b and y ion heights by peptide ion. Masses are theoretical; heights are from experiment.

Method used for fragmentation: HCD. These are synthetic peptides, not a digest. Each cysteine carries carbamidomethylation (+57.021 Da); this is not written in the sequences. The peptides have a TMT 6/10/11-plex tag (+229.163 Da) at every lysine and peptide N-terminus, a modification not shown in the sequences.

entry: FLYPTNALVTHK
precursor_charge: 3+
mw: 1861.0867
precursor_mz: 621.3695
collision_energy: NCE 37
msms:
- [257.171, 29, "y2++"]
- [307.695, 22, "y3++"]
- [357.229, 6, "y4++"]
- [376.276, 55, "y1+"]
- [377.239, 9, "b1+"]
- [413.771, 3, "y5++"]
- [449.290, 1, "y6++"]
- [490.323, 29, "b2+"]
- [513.335, 44, "y2+"]
- [605.361, 2, "y9++"]
- [614.382, 66, "y3+"]
- [653.386, 100, "b3+"]
- [713.451, 35, "y4+"]
- [826.535, 10, "y5+"]
- [851.486, 16, "b5+"]
- [897.572, 3, "y6+"]
- [965.529, 20, "b6+"]
- [1011.615, 2, "y7+"]
- [1036.567, 33, "b7+"]
- [1112.662, 1, "y8+"]
- [1149.651, 12, "b8+"]
- [1209.715, 3, "y9+"]
- [1248.719, 3, "b9+"]

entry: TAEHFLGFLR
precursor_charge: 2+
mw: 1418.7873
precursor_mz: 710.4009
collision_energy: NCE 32
msms:
- [175.119, 92, "y1+"]
- [288.203, 8, "y2+"]
- [331.218, 42, "b1+"]
- [402.255, 30, "b2+"]
- [408.216, 46, "b5++"]
- [464.758, 26, "b6++"]
- [492.293, 17, "y4+"]
- [493.269, 100, "b7++"]
- [531.298, 80, "b3+"]
- [545.296, 6, "y9++"]
- [566.803, 37, "b8++"]
- [605.377, 20, "y5+"]
- [623.345, 13, "b9++"]
- [668.357, 55, "b4+"]
- [752.445, 30, "y6+"]
- [815.425, 39, "b5+"]
- [889.504, 87, "y7+"]
- [928.509, 23, "b6+"]
- [985.530, 16, "b7+"]
- [1018.547, 29, "y8+"]
- [1089.584, 56, "y9+"]
- [1132.599, 35, "b8+"]
- [1245.683, 38, "b9+"]

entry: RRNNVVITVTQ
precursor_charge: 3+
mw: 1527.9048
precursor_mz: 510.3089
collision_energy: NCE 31
msms:
- [147.076, 48, "y1+"]
- [248.124, 32, "y2+"]
- [385.733, 1, "b4++"]
- [435.267, 3, "b5++"]
- [484.801, 13, "b6++"]
- [541.343, 20, "b7++"]
- [591.867, 100, "b8++"]
- [641.401, 82, "b9++"]
- [656.415, 3, "b3+"]
- [691.925, 32, "b10++"]

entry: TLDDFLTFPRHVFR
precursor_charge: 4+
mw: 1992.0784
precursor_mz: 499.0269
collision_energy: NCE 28
msms:
- [175.119, 3, "y1+"]
- [331.218, 3, "b1+"]
- [353.866, 2, "y8+++"]
- [391.561, 4, "y9+++"]
- [406.238, 11, "y6++"]
- [440.584, 1, "y10+++"]
- [444.302, 8, "b2+"]
- [479.772, 15, "y7++"]
- [530.296, 100, "y8++"]
- [558.315, 1, "y4+"]
- [559.329, 9, "b3+"]
- [586.838, 52, "y9++"]
- [660.372, 8, "y10++"]
- [674.356, 36, "b4+"]
- [717.886, 4, "y11++"]
- [718.393, 3, "b10++"]
- [821.424, 19, "b5+"]
- [934.508, 1, "b6+"]

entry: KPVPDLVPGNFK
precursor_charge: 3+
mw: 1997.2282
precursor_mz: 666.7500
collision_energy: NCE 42
msms:
- [294.218, 5, "b1++"]
- [342.744, 3, "b2++"]
- [376.276, 13, "y1+"]
- [392.278, 14, "b3++"]
- [396.234, 3, "y5++"]
- [498.318, 100, "b5++"]
- [523.344, 7, "y2+"]
- [554.860, 11, "b6++"]
- [587.428, 16, "b1+"]
- [604.394, 1, "b7++"]
- [637.387, 5, "y3+"]
- [684.481, 1, "b2+"]
- [694.409, 10, "y4+"]
- [783.549, 4, "b3+"]
- [791.461, 24, "y5+"]
- [995.629, 7, "b5+"]
- [1108.713, 2, "b6+"]

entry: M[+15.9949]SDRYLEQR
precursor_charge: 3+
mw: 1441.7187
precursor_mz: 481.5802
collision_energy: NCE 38
msms:
- [175.119, 36, "y1+"]
- [303.178, 100, "y2+"]
- [368.186, 7, "b4++"]
- [432.220, 36, "y3+"]
- [432.738, 79, "y6++"]
- [490.251, 43, "y7++"]
- [533.767, 36, "y8++"]
- [545.304, 29, "y4+"]
- [570.781, 7, "b7++"]
- [708.367, 21, "y5+"]

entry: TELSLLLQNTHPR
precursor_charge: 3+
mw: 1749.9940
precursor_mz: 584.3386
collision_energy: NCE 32
msms:
- [175.119, 6, "y1+"]
- [205.119, 2, "y3++"]
- [255.643, 2, "y4++"]
- [272.172, 39, "y2+"]
- [312.664, 2, "y5++"]
- [376.694, 5, "y6++"]
- [409.231, 13, "y3+"]
- [433.236, 13, "y7++"]
- [460.260, 7, "b2+"]
- [489.778, 5, "y8++"]
- [510.278, 17, "y4+"]
- [546.320, 2, "y9++"]
- [573.345, 13, "b3+"]
- [624.321, 49, "y5+"]
- [660.377, 56, "b4+"]
- [740.422, 3, "b11++"]
- [752.380, 72, "y6+"]
- [773.461, 100, "b5+"]
- [865.464, 49, "y7+"]
- [886.545, 63, "b6+"]
- [978.548, 12, "y8+"]
- [999.629, 14, "b7+"]
- [1091.632, 2, "y9+"]
- [1127.687, 2, "b8+"]
- [1241.730, 1, "b9+"]
- [1342.778, 2, "b10+"]

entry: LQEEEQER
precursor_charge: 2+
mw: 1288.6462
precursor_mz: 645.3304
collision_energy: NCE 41
msms:
- [175.119, 100, "y1+"]
- [343.254, 47, "b1+"]
- [432.220, 31, "y3+"]
- [471.313, 38, "b2+"]
- [561.263, 29, "y4+"]
- [600.355, 49, "b3+"]
- [690.305, 29, "y5+"]
- [729.398, 66, "b4+"]
- [819.348, 9, "y6+"]
- [858.441, 45, "b5+"]
- [947.406, 27, "y7+"]
- [986.499, 26, "b6+"]

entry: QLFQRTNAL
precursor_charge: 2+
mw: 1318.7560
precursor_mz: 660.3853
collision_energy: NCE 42
msms:
- [132.102, 12, "y1+"]
- [203.139, 8, "y2+"]
- [358.229, 100, "b1+"]
- [451.774, 20, "b5++"]
- [471.313, 95, "b2+"]
- [559.319, 28, "b7++"]
- [574.331, 13, "y5+"]
- [594.838, 17, "b8++"]
- [618.381, 76, "b3+"]
- [702.389, 19, "y6+"]
- [746.440, 41, "b4+"]
- [849.458, 26, "y7+"]
- [962.542, 29, "y8+"]

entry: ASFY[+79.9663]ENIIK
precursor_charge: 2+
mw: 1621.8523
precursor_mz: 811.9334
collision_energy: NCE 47
msms:
- [301.207, 100, "b1+"]
- [376.276, 88, "y1+"]
- [388.239, 82, "b2+"]
- [489.360, 38, "y2+"]
- [535.308, 60, "b3+"]
- [602.444, 12, "y3+"]
- [716.487, 8, "y4+"]
- [778.337, 19, "b4+"]
- [845.529, 3, "y5+"]
- [907.380, 15, "b5+"]
- [1021.423, 31, "b6+"]
- [1134.507, 2, "b7+"]

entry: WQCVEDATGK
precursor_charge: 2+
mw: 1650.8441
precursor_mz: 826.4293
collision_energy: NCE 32
msms:
- [376.276, 40, "y1+"]
- [416.250, 64, "b1+"]
- [433.297, 37, "y2+"]
- [474.764, 2, "y7++"]
- [534.345, 27, "y3+"]
- [544.308, 43, "b2+"]
- [605.382, 100, "y4+"]
- [704.339, 36, "b3+"]
- [720.409, 32, "y5+"]
- [803.407, 30, "b4+"]
- [849.452, 39, "y6+"]
- [932.450, 24, "b5+"]
- [948.520, 20, "y7+"]
- [1047.477, 83, "b6+"]
- [1108.551, 35, "y8+"]
- [1118.514, 22, "b7+"]
- [1219.562, 35, "b8+"]
- [1236.609, 32, "y9+"]
- [1276.583, 9, "b9+"]